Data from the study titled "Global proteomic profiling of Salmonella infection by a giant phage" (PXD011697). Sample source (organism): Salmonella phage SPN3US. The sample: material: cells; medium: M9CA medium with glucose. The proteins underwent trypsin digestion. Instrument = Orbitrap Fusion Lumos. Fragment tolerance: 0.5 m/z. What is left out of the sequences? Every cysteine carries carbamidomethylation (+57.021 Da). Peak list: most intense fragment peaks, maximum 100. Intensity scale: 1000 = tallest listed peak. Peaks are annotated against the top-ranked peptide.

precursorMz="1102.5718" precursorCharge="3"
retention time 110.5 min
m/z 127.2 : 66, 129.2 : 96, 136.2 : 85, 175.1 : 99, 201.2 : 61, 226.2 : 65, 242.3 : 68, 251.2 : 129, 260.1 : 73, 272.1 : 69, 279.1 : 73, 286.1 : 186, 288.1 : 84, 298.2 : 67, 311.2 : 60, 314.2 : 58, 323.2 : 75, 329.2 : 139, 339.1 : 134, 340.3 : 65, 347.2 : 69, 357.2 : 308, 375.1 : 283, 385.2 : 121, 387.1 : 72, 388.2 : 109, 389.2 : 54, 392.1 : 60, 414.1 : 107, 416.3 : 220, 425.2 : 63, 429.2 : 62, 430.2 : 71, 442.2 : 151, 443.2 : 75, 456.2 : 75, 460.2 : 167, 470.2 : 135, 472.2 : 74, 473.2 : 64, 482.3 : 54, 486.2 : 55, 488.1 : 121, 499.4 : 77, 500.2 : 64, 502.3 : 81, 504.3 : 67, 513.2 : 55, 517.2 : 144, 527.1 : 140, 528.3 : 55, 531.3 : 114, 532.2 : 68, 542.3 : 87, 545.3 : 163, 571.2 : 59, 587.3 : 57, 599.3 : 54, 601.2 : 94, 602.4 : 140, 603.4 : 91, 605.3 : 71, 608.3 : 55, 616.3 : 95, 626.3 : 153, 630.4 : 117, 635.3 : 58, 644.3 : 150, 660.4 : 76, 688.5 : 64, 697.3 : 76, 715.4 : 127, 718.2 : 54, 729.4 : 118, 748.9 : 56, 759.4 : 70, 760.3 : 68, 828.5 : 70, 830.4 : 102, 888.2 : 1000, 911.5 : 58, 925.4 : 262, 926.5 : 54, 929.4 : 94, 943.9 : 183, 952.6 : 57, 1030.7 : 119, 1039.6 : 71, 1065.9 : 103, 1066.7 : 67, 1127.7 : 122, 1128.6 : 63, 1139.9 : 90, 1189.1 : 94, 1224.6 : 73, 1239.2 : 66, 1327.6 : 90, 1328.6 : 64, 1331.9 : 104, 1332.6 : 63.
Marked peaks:
- y1, 175.1
- y3, 416.3
- y4, 531.3
- y5, 602.4
- y6, 715.4
- y7, 828.5
- y8, 925.4
- y9, 1039.6
- y11, 1224.6
- y16^2, 888.2
- y17^2, 952.6
- y19^2, 1030.7
- y20^2, 1065.9
- y21^2, 1139.9
- y22^2, 1189.1
- y25^2, 1331.9
- b3, 260.1
- b4, 375.1
- b5, 488.1
- b6, 545.3
- b7, 644.3
- b9, 830.4
- b10, 929.4
- y2-NH3, 286.1
- b4-H2O, 357.2
- b5-H2O, 470.2
- b7-H2O, 626.3
- b10-H2O, 911.5
- a7, 616.3
- y8 iso1, 926.5
Putative peptide: N[+0.9840]GSDLGVADVVFAGVEPPKLDANNPIIADLQR [confident]
Mods: deamidation on N1; Elemental formula: C145H233N39O49; Monoisotopic mass: 3304.6939 Da; Mass error: -0.1 ppm; Matched intensity: 45%; Bonds covered: 21 of 31; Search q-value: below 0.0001; Organism: Salmonella phage; Order not shown by the fragments: N1-S3, A8-D9, G14-V15, P17-D21, A22-N23, L30-Q31